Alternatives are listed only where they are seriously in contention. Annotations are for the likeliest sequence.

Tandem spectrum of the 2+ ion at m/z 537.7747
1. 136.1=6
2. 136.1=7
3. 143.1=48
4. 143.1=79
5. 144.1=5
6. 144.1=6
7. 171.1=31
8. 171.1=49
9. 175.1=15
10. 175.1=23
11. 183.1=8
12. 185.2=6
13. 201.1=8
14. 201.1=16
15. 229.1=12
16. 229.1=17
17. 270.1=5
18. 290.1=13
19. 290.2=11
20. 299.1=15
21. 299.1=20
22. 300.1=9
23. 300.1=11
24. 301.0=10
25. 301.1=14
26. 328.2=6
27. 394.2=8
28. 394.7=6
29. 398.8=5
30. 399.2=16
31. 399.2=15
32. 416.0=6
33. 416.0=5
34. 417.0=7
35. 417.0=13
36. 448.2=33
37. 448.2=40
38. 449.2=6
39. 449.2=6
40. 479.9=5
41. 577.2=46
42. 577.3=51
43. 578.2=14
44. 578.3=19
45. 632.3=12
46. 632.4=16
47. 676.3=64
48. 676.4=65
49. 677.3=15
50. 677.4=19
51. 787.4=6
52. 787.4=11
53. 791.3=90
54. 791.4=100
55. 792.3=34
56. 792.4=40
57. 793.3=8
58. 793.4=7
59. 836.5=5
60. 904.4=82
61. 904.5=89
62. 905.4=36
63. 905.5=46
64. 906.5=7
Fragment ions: 143.1 [a2], 171.1 [b2], 175.1 [y1], 399.2 [b4], 448.2 [y4], 449.2 [y4 isotope], 577.3 [y5], 578.2 [y5 isotope], 676.4 [y6], 677.3 [y6 isotope], 791.4 [y7], 792.3 [y7 isotope], 904.5 [y8], 905.4 [y8 isotope]
Proposed peptides:
1. AVIDVEGSER, probability 0.99
PTMs: none; Molecular formula: C44H75N13O18; Precursor mass error: -0.4 ppm; Backbone bonds with an ion: 6 of 9; Order not shown by the fragments: A1-V2, G7-E9

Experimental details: Cleaved with trypsin. The instrument used was Orbitrap Fusion Lumos. Expect fragment mass errors of up to 0.5 m/z.